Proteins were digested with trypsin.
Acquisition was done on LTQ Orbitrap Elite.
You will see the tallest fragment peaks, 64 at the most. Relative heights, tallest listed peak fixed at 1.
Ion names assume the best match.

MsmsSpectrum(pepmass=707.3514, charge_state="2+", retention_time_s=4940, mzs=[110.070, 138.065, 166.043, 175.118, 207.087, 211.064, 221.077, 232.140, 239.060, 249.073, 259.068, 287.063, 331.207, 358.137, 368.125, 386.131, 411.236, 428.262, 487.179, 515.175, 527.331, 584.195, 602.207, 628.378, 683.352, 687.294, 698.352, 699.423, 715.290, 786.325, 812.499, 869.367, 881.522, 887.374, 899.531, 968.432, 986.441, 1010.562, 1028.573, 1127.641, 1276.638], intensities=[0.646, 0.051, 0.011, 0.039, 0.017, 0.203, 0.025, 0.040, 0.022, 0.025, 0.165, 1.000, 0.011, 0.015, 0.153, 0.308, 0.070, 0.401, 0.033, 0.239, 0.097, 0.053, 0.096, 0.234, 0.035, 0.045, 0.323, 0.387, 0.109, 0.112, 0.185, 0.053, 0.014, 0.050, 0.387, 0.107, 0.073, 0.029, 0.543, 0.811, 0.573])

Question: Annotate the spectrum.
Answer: 110.070: immonium H, 175.118: y1, 221.077: internal-C[Methylthio]V-CO, 232.140: y2, 249.073: internal-C[Methylthio]V, 259.068: a2, 287.063: b2, 331.207: y3, 358.137: a3, 368.125: b3-H2O, 386.131: b3, 411.236: y4-NH3, 428.262: y4, 487.179: a4, 515.175: b4, 527.331: y5, 584.195: b5-H2O, 602.207: b5, 628.378: y6, 687.294: a6, 698.352: parent-H2O^2, 715.290: b6, 786.325: b7, 812.499: y8, 869.367: b8-H2O, 881.522: y9-H2O, 887.374: b8, 899.531: y9, 968.432: b9-H2O, 986.441: b9, 1010.562: y10-H2O, 1028.573: y10, 1127.641: y11, 1276.638: y12

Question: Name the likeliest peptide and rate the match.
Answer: HC[Methylthio]VESLATVPVGR
P(correct): 99%
Lower-ranked matches: none close

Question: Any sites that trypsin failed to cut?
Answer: Missed cleavages: none.

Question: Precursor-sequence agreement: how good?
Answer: A theoretical m/z of 707.3525 puts the error at -1.6 ppm.

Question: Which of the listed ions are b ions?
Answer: b2, b3, b4, b5, b6, b7, b8 and b9.

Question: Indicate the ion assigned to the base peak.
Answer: The ion at m/z 287.063 is b2, corresponding to the first 2 residues (HC), charge 1+.